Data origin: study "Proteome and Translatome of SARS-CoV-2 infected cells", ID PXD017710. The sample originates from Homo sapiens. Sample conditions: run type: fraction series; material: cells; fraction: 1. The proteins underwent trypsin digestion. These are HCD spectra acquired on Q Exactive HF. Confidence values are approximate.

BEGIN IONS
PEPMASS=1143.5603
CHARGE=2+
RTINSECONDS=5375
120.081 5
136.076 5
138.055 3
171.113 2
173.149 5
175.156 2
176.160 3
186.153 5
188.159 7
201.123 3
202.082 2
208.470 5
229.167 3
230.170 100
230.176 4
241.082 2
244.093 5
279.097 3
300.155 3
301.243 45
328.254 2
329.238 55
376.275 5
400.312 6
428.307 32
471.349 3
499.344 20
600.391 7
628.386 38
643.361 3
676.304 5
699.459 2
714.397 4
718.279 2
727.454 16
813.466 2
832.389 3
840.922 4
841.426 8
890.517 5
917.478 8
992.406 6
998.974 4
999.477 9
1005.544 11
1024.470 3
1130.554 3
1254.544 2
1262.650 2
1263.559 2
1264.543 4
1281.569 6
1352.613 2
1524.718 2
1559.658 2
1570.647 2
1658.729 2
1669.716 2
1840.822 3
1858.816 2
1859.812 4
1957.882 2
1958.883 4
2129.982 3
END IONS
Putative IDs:
* (tmt)-VVAEVYDQERFDNSDLSA, probability 99%
Molecular formula: C96[13C]4H153N24[15N]O36 | Backbone bonds with an ion: 10 of 17 | Taxon: Homo sapiens | Neutral mass: 2285.106 Da | Order not shown by the fragments: Q8-E9, R10-D12, N13-D15, L16-A18
Matched peaks: 1024.470 is y9, 1281.569 is y11, 1559.658 is y13, 1658.729 is y14, 1858.816 is y16, 1957.882 is y17, 329.238 is b1, 428.307 is b2, 499.344 is b3, 628.386 is b4, 727.454 is b5, 890.517 is b6, 1005.544 is b7, 1262.650 is b9, 840.922 is b12^2, 998.974 is b15^2, 1263.559 is y11-H2O, 1264.543 is y11-NH3, 301.243 is a1, 400.312 is a2, 471.349 is a3, 600.391 is a4, 699.459 is a5, 171.113 is int VA, 201.123 is int LS, 202.082 is int NS, 244.093 is int DQ, 279.097 is int YD, 300.155 is int VAE, 120.081 is imm F, 136.076 is imm Y, 230.170 is whole tag, 999.477 is b15^2 iso1, 1859.812 is y16 iso1, 1958.883 is y17 iso1